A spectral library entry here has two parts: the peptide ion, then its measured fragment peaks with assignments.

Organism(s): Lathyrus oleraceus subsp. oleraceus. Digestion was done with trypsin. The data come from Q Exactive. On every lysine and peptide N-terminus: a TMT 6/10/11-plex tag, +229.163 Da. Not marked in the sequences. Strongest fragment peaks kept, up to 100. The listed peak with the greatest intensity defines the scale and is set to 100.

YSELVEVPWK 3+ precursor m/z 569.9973
[110.072, 13.5]; [115.087, 2.1]; [120.081, 18.1]; [125.071, 3.9]; [135.169, 2.4]
[136.076, 12.4] "imm. Y"; [141.066, 3.5]; [144.039, 2.4]; [145.752, 2.1]; [160.092, 2.6]
[172.215, 2.3]; [173.149, 6.6]; [175.119, 6.7]; [176.160, 2.9]; [182.081, 4.4]
[183.113, 3.1]; [187.145, 4.1]; [196.050, 2.7]; [197.128, 3.5] "int(VP)"; [198.076, 7.5]
[201.123, 2.8]; [211.589, 2.7]; [212.103, 3.5]; [216.890, 2.7]; [221.092, 3.2]
[222.076, 4.7]; [225.099, 3.0]; [225.726, 3.8]; [226.155, 3.5]; [230.170, 81.3] "tag ion"
[245.853, 3.0]; [248.181, 5.8]; [253.248, 95.4]; [255.252, 57.5]; [256.144, 7.4] "int(PW-CO)"
[256.697, 3.3]; [257.261, 54.7]; [259.266, 42.3]; [262.026, 3.0]; [269.113, 3.2]
[269.472, 3.1]; [284.140, 3.9] "int(PW)"; [294.202, 3.5]; [301.207, 3.8]; [315.259, 21.6]
[317.175, 4.3]; [331.254, 4.3]; [343.254, 37.2]; [344.213, 3.4]; [349.306, 3.2]
[350.239, 3.7]; [355.198, 3.8]; [358.230, 4.0]; [365.238, 4.6] "a_1"; [375.272, 4.9]
[376.275, 78.3] "y_1"; [376.297, 7.1]; [393.233, 16.8] "b_1"; [400.276, 4.9]; [411.312, 3.6]
[414.292, 4.2]; [423.648, 3.7]; [457.297, 5.3]; [471.313, 10.3]; [480.268, 7.0] "b_2"
[489.358, 8.3]; [513.360, 5.3]; [551.529, 4.0]; [555.612, 4.2]; [562.355, 55.3] "y_2"
[581.313, 15.8] "a_3"; [596.397, 5.2]; [609.308, 100.0] "b_3"; [626.441, 7.1]; [659.408, 87.0] "y_3"
[669.449, 8.9]; [679.437, 8.8]; [694.396, 11.7] "a_4"; [697.443, 12.7]; [722.391, 78.1] "b_4"
[793.466, 5.3] "a_5"; [821.463, 37.1] "b_5"; [828.428, 4.8]; [950.504, 27.4] "b_6"; [1347.189, 8.6]
[1553.649, 10.0]
Conf.: very high, 99%